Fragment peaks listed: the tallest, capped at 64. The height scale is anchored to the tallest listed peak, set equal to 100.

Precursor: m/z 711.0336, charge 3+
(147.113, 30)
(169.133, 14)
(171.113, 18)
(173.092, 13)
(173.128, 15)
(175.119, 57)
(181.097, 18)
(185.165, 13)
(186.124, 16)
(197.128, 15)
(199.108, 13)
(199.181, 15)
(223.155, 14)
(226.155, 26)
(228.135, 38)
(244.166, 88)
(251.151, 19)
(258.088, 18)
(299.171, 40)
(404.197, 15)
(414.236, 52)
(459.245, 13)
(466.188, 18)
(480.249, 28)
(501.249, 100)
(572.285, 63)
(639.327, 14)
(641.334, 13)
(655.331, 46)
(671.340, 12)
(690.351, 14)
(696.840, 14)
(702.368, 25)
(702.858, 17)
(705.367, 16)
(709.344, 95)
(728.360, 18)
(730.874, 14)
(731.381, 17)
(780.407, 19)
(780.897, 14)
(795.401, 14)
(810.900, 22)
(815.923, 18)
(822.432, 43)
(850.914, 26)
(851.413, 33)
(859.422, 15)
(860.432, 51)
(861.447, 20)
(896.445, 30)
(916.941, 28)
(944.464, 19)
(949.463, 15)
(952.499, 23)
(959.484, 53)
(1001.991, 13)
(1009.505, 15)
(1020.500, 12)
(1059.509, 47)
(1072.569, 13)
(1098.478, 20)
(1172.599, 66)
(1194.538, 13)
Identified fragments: 147.113 y1 | 171.113 GL internal | 186.124 b2 | 199.108 b4-NH3^2 | 223.155 IH-CO internal | 226.155 y2-H2O | 244.166 y2 | 251.151 IH internal | 258.088 PC(cam) internal | 404.197 y3 | 414.236 b4 | 459.245 HIHA internal | 466.188 HAPC(cam) internal | 480.249 y8^2 | 501.249 y4 | 572.285 y5 | 655.331 b12^2 | 671.340 b6 | 702.368 y12^2 | 702.858 b13-H2O^2 | 709.344 y6 | 728.360 b7 | 730.874 y13^2 | 731.381 y13^2 13C | 780.407 b14^2 | 795.401 y14^2 | 815.923 b15^2 | 822.432 y7 | 850.914 y15-NH3^2 | 851.413 y15-NH3^2 13C | 859.422 y15^2 | 896.445 b9 | 916.941 y16^2 | 944.464 b17^2 | 959.484 y8 | 1001.991 y18^2 | 1059.509 b10 | 1072.569 y9 | 1172.599 b11
Rank 1: KGLN(deam)QEGPAYIHIHAPC(cam)PK [90%]
Mods: deamidation on N4 and carbamidomethylation on C17
Elemental formula: C95H147N27O27S
Monoisotopic mass: 2130.0680 Da
Error: +5.1 ppm
Backbone bonds with an ion: 17 of 18
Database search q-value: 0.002
Source protein: Oxalate oxidoreductase subunit beta (Moth_1591, Q2RI42)
Position in protein: 209-227

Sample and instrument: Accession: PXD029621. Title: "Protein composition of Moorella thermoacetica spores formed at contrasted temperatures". Sample origin: Moorella thermoacetica ATCC 39073. Conditions of this sample: strain: ATCC 39073; material: spores; treatment: sporulation at 55 °C; medium: meat liver agar; extract: total spore protein extract. The sample was digested using trypsin. Precursors were fragmented using HCD; instrument: Exactive Plus.